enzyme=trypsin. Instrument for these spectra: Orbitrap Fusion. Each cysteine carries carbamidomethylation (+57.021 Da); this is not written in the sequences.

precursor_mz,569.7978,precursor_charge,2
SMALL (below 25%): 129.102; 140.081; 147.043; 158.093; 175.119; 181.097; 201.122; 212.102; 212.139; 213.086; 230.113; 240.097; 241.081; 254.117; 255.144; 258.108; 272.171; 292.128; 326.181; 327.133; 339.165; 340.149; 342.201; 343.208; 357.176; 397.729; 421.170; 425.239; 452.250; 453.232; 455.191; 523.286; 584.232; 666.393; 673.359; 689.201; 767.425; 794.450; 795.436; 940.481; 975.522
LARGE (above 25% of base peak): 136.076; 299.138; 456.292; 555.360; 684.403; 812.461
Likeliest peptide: YYQEVLAPR
Assignment confidence: 0.99
Formula: C53H79N13O15 | Monoisotopic mass: 1137.5819 Da | Precursor mass error: -0.7 ppm | Intensity explained: 94% | Bonds covered: 8 of 8
Fragment annotation:
- Imm-Y, 136.076
- y(1)-NH3, 158.093
- y(1), 175.119
- internal-QE-CO, 230.113
- internal-QE-H2O, 240.097
- y(2)-NH3, 255.144
- internal-QE, 258.108
- y(2), 272.171
- internal-YQ, 292.128
- a(2), 299.138
- y(3)-NH3, 326.181
- b(2), 327.133
- internal-QEV-H2O, 339.165
- internal-EVL, 342.201
- y(3), 343.208
- internal-QEV, 357.176
- y(7)-H2O++, 397.729
- internal-YQE, 421.170
- b(3), 455.191
- y(4), 456.292
- y(5), 555.360
- b(4), 584.232
- y(6)-H2O, 666.393
- y(6), 684.403
- y(7)-H2O, 794.450
- y(7)-NH3, 795.436
- y(7), 812.461
- y(8), 975.522